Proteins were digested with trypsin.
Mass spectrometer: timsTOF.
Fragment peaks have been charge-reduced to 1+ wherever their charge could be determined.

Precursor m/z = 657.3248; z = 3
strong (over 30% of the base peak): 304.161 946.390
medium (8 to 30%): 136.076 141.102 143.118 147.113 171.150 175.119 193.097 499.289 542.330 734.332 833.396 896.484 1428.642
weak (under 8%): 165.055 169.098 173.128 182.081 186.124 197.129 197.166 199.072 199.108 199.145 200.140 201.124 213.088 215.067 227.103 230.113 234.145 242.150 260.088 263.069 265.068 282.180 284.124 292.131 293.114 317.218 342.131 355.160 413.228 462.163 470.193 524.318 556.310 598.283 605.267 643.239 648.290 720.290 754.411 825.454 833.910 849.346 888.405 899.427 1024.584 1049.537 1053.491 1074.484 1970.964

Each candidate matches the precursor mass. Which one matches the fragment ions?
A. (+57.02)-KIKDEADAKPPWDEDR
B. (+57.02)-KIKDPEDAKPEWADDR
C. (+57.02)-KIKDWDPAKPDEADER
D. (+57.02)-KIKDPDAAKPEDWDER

Option: D; peptide: (+57.02)-KIKDPDAAKPEDWDER. b and y ions matched in the spectrum: 5 for A, 4 for B, 6 for C and 16 for D.

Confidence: high, 85%
Lower-ranked matches: K(+57.02)IKDPDAAKPEDWDER, very low, 5%
Peak assignments for the first candidate:
141.102 b(2)-H2O^2
175.119 y(1)
186.124 b(1)
199.108 PE-CO internal
200.140 AK internal
213.088 DP internal
227.103 PE internal
282.180 b(2)-NH3
284.124 PDA internal
304.161 y(2)
342.131 PED internal
355.160 PDAA internal
413.228 b(7)^2
524.318 b(4)-H2O
542.330 b(4)
605.267 y(4)
643.239 PEDWD internal
720.290 y(5)
754.411 b(6)
825.454 b(7)
833.910 b(14)^2
849.346 y(6)
896.484 b(8)
946.390 y(7)
1024.584 b(9)
1074.484 y(8)
1428.642 y(12)